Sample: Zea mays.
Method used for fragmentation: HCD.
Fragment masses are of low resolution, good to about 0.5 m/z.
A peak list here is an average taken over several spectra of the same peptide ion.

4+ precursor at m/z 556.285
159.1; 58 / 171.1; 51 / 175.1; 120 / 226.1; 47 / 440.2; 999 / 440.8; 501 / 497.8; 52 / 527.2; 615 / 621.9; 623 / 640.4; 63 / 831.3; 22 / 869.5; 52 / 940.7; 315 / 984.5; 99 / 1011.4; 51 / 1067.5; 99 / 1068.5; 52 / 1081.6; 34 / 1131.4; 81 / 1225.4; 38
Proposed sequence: NQVSDN[Deamidated]YYRPDLTKPALAR
Confidence in the match: uncertain, 50%
Alternatives: N[Deamidated]QVSDNYYRPDLTKPALAR, outside chance, 25%; NQ[Deamidated]VSDNYYRPDLTKPALAR, outside chance, 15%
Annotation under the best match:
  175.1 y(1)
  226.1 b(2)-NH3
  527.2 y(5)
  621.9 b(16)³⁺ or y(16)-H2O³⁺
  869.5 y(8)
  940.7 y(16)²⁺
  984.5 y(9)
  1081.6 y(10)